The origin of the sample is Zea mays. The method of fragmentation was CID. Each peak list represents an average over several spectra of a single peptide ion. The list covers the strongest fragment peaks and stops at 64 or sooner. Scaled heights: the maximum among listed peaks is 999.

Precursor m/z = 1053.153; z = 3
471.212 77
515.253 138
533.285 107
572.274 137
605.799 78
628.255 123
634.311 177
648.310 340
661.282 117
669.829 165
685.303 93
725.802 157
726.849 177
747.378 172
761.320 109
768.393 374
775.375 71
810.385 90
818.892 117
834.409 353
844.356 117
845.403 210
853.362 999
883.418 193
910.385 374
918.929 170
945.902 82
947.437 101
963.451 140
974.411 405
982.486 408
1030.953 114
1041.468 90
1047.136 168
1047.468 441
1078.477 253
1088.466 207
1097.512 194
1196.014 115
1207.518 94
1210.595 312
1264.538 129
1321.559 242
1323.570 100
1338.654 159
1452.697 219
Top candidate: WVTQGPVDVDIGANPSAEGGEDESVDDTAVK
Probability correct: 0.99
Lower-ranked matches: nothing close
Modifications: none
Elemental formula: C133H205N35O54
Matched intensity: 79%
Source protein: Translationally-controlled tumor protein homolog (TCTP, Q8H6A5)
Protein positions: 35-65
Residues the ladder does not order: W1-Q4, P6-V7, P15-S16, D27-K31
Annotation:
853.362	y17++
1047.468	parent-NH3+++
982.486	b9
974.411	y20++
768.393	b7
910.385	y18++
834.409	y8
648.310	y6
1210.595	b11
1078.477	y10
1321.559	y13
1452.697	b14
1088.466	y22++
1097.512	b10
883.418	b8
747.378	y7
1047.136	parent-H2O+++
1338.654	b13
725.802	y14++
963.451	y9
515.253	b4
572.274	b5
1264.538	y12
661.282	y13++
844.356	y17-H2O++
1030.953	y21++
761.320	y15++
533.285	y5
1207.518	y11
945.902	y19++